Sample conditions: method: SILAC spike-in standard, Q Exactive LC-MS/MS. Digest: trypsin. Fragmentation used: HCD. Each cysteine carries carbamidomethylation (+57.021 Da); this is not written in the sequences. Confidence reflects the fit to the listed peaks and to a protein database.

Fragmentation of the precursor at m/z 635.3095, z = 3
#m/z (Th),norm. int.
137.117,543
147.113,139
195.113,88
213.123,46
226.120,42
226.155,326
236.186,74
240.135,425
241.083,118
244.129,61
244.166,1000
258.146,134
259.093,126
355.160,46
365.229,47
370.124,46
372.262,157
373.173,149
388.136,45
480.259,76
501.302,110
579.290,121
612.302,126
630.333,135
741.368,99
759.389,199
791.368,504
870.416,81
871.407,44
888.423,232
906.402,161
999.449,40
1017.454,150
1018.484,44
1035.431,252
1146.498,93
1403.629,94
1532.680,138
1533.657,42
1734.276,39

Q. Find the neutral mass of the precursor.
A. First m/z − 1.00728, then × 3: 1902.907 Da.

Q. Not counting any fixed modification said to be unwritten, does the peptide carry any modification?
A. No modifications to list.

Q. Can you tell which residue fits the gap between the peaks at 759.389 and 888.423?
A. The spacing comes out at 129.034. That corresponds to glutamate (E), residue mass 129.043.

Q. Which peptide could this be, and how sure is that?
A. KEDKEKEEEEEEKPK (firm, 98%)

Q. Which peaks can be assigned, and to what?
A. y1 at 147.113, y2-H2O at 226.155, b2-H2O at 240.135, internal EE-H2O at 241.083, internal DK at 244.129, y2 at 244.166, b2 at 258.146, internal EE at 259.093, b3-H2O at 355.160, internal EEE-H2O at 370.124, y3 at 372.262, b3 at 373.173, internal EEE at 388.136, y4 at 501.302, b5-H2O at 612.302, b6-NH3 at 741.368, y6 at 759.389, b7-NH3 at 870.416, y7-NH3 at 871.407, y7 at 888.423, b8-NH3 at 999.449, y9 at 1146.498, b11 at 1403.629, b12 at 1532.680

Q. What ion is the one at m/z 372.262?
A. Ion: y3. m/z: 372.262. Corresponds to the last 3 residues (KPK), charge 1+.

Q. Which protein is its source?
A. Caldesmon (CALD1, Q05682), residues 185 to 199.

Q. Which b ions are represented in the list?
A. b2, b3, b11 and b12.